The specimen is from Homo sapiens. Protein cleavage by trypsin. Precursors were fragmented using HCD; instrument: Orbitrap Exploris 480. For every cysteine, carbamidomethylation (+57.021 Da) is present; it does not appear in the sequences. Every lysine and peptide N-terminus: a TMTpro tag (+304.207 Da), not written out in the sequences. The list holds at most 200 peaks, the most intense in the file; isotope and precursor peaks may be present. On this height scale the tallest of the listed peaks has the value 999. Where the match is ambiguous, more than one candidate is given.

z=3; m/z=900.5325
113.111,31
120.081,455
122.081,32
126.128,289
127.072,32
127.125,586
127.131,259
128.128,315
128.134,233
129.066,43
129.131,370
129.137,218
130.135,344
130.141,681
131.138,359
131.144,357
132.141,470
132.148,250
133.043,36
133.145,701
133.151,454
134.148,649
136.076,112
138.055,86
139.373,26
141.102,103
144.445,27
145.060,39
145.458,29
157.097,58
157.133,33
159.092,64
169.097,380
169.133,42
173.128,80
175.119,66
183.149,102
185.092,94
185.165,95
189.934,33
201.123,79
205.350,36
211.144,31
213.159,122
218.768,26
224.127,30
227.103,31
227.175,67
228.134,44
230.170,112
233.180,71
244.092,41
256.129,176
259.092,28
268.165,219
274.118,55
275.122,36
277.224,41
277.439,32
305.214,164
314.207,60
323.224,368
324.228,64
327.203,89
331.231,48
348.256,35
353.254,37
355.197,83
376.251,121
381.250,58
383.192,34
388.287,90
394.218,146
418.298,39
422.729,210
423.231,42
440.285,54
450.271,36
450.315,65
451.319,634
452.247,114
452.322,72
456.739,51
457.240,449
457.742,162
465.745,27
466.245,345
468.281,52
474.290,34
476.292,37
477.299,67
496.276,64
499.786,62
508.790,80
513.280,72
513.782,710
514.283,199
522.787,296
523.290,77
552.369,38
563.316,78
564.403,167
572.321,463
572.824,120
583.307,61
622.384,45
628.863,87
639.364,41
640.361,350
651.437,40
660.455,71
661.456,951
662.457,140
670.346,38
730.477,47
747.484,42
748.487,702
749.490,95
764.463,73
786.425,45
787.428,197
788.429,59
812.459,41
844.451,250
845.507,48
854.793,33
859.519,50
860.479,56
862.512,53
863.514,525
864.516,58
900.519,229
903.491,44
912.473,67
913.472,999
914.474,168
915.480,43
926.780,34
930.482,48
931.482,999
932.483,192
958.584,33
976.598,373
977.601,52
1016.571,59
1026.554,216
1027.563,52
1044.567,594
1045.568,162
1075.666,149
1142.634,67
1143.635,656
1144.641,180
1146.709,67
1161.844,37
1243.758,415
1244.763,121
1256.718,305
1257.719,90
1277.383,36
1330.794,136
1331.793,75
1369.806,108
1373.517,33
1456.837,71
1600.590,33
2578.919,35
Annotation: y1 +K = 451.319, y2 +L = 564.403, y3 +P = 661.456, y3++ = 331.231, y4 +S = 748.487, y5 +D = 863.514, y6 +I = 976.598, y7 +V = 1075.666, y8 +A = 1146.709, y9 +P = 1243.758, y9++ = 622.384, y10 +S = 1330.794, b1 +A = 376.251, b2 +T = 477.299, b3 +Y = 640.361, b4 +F = 787.428, b5 +G = 844.451, b6 +S = 931.482, b7 +I = 1044.567, b8 +V = 1143.635, b9 +L = 1256.718, b10 +L = 1369.806, b11 +S = 1456.837, y4-H2O = 730.477, y5-H2O = 845.507, y6-H2O = 958.584, b6-H2O = 913.472, b7-H2O = 1026.554, a1 = 348.256, a6 = 903.491, a7 = 1016.571, internal PA-CO = 141.102, internal GS = 145.060, internal SP-CO = 157.097, internal PA = 169.097, internal SI-CO = 173.128, internal PL-CO = 183.149, internal SP = 185.092, internal IV-CO = 185.165, internal SI = 201.123, internal PL = 211.144, internal IV = 213.159, internal LL = 227.175, internal SPA = 256.129, internal PAV = 268.165, internal LLS = 314.207, internal SPAV = 355.197, internal PAVI = 381.250, internal PAVID = 496.276, internal PAVIDS = 583.307, imm F = 120.081, imm Y = 136.076, cleaved tag = 305.214, tag reporter = 126.128, tag reporter = 127.125, tag reporter = 127.131, tag reporter = 128.128, tag reporter = 128.134, tag reporter = 129.131, tag reporter = 129.137, tag reporter = 130.135, tag reporter = 130.141, tag reporter = 131.138, tag reporter = 131.144, tag reporter = 132.141, tag reporter = 132.148, tag reporter = 133.145, tag reporter = 133.151, tag reporter = 134.148, y1 isotope = 452.322, y3 isotope = 662.457, y4 isotope = 749.490, b4 isotope = 788.429, y5 isotope = 864.516, b6-H2O isotope = 914.474, b6-H2O 2nd isotope = 915.480, b6 isotope = 932.483, y6 isotope = 977.601, b7-H2O isotope = 1027.563, b7 isotope = 1045.568, b8 isotope = 1144.641, y9 isotope = 1244.763, b9 isotope = 1257.719, y10 isotope = 1331.793
Leading candidate: ATYFGSIVLLSPAVIDSPLK, probability 0.99
Modifications: only the fixed ones
Elemental formula: C115[13C]14H209N23[15N]4O34
Precursor error: -1.8 ppm
Explained intensity: 74%
Backbone bonds with an ion: 19 of 19
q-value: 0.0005
Protein's organism: Homo sapiens
Observed mass: 2698.576 Da
Residues whose order the peaks leave open: none